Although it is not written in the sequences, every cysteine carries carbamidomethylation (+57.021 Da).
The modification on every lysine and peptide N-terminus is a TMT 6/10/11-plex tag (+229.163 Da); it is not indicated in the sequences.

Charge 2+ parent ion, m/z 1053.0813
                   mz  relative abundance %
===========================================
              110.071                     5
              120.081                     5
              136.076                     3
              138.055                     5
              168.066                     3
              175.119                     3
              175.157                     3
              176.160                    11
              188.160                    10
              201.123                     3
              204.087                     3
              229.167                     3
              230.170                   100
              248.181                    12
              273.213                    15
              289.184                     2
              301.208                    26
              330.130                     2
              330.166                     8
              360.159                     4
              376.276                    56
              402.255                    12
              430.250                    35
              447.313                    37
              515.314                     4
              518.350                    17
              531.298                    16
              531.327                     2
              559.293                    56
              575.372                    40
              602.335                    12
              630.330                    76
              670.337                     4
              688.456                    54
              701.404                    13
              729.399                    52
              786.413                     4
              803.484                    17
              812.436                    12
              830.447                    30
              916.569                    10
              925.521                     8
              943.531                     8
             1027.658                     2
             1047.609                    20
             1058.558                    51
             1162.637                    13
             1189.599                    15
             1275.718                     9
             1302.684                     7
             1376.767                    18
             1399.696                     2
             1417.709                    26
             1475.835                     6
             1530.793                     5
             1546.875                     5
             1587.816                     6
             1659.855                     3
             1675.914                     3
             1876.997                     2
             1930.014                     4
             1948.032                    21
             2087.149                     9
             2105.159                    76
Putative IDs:
1. AEEAVTLDMLDLGAAK - 99%
Formula: C86[13C]8H159N19[15N]2O30S | Precursor error: -0.5 ppm | Matched intensity: 89% | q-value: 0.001 | Measured neutral mass: 2104.148 Da | Peptide ends: one end was not made by the enzyme | Order taken from the database: none
What each peak is: {"int. VT": 201.123, "intact tag": 230.170, "a1": 273.213, "b1": 301.208, "int. EEA": 330.130, "int. TLD": 330.166, "int. LDM": 360.159, "y1": 376.276, "a2": 402.255, "b2": 430.250, "y2": 447.313, "y3": 518.350, "a3": 531.298, "b3": 559.293, "y4": 575.372, "a4": 602.335, "b4": 630.330, "y5": 688.456, "a5": 701.404, "b5": 729.399, "y6": 803.484, "b6-H2O": 812.436, "b6": 830.447, "y7": 916.569, "b7-H2O": 925.521, "b7": 943.531, "y8": 1047.609, "b8": 1058.558, "y9": 1162.637, "b9": 1189.599, "y10": 1275.718, "b10": 1302.684, "y11": 1376.767, "b11-H2O": 1399.696, "b11": 1417.709, "y12": 1475.835, "b12": 1530.793, "y13": 1546.875, "b13": 1587.816, "y14": 1675.914, "parent": 2105.159}

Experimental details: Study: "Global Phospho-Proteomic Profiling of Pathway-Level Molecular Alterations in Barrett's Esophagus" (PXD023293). Source organism: Homo sapiens. Experimental condition: material: esophageal biopsy; multiplexed: Barrett's esophagus, paired adjacent normal and non-Barrett's control biopsies. Peptides were produced with trypsin as the protease. Instrument of acquisition: Q Exactive HF-X. Processing: isotope clusters collapsed and converted to charge 1; other peaks left as measured.